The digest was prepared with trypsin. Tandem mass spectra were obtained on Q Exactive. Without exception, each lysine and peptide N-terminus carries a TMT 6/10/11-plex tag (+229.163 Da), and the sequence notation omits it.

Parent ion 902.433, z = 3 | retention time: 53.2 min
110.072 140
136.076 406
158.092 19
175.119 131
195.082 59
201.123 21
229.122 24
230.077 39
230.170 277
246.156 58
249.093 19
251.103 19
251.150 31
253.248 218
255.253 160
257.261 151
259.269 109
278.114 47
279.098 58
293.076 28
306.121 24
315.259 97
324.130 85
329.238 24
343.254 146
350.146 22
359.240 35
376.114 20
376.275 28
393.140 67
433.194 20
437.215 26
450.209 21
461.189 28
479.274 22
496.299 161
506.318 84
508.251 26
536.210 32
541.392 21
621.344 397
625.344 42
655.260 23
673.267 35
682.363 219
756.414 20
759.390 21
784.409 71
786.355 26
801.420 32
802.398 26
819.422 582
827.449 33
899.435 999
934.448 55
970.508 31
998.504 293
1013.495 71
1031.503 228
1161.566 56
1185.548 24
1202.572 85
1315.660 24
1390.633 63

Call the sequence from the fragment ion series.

Precursor at m/z 902.433 and 3+, hence neutral mass 2704.277 Da.

y series (read from the C-terminus; start 19.018, water plus a proton):
y1 175.119: +156.101 = R
y2 246.156: +71.037 = A
y3 359.240: +113.084 = L/I
y4 496.299: +137.059 = H
y5 625.344: +129.045 = E
y6 682.363: +57.019 = G
y7 819.422: +137.059 = H
y8 934.448: +115.026 = D
y9 1031.503: +97.055 = P
y11 1202.572: +171.069 = perhaps G + N (order unknown)
y12 1315.660: +113.088 = L/I
From the final y ion to the whole peptide (MH+): 1389.62 = a gap (residues unknown)

For the b series, read from the N-terminus and start from a proton (1.007):
b1 343.254: +342.247 = L/I with the terminal +229.16
b2 506.318: +163.064 = Y
b3 621.344: +115.026 = D
b4 784.409: +163.065 = Y
b5 899.435: +115.026 = D
b6 998.504: +99.069 = V
b7 1161.566: +163.062 = Y
b9 1390.633: +229.067 = perhaps D + N (order unknown)

From these steps alone: LYDYDVY[gap 229.067]L[gap 171.069]PDHGEHLAR. Each L may be isoleucine.

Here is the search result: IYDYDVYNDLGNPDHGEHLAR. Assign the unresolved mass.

ND weighs 229.070, for the gap of 229.067.
GN weighs 171.064, for the gap of 171.069.
Its calculated mass is 2704.272 Da, and the precursor gives 2704.277.

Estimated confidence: 99%
Fragment annotation: 110.072 [Imm-H], 136.076 [Imm-Y], 158.092 [y_1-NH3], 175.119 [y_1], 230.077 [int(ND)], 230.170 [whole tag], 246.156 [y_2], 251.103 [int(YD-CO)], 251.150 [int(HL)], 278.114 [int(YN)], 279.098 [int(YD)], 306.121 [int(HGE-H2O)], 315.259 [a_1], 324.130 [int(HGE)], 343.254 [b_1], 350.146 [int(PDH)], 359.240 [y_3], 393.140 [int(YND)], 437.215 [int(GEHL)], 461.189 [int(HGEH)], 479.274 [y_4-NH3], 496.299 [y_4], 506.318 [b_2], 536.210 [int(PDHGE)], 621.344 [b_3], 625.344 [y_5], 673.267 [int(PDHGEH)], 682.363 [y_6], 756.414 [a_4], 784.409 [b_4], 802.398 [y_7-NH3], 819.422 [y_7], 899.435 [b_5], 934.448 [y_8], 970.508 [a_6], 998.504 [b_6], 1013.495 [y_9-H2O], 1031.503 [y_9], 1161.566 [b_7], 1185.548 [y_11-NH3], 1202.572 [y_11], 1315.660 [y_12], 1390.633 [b_9]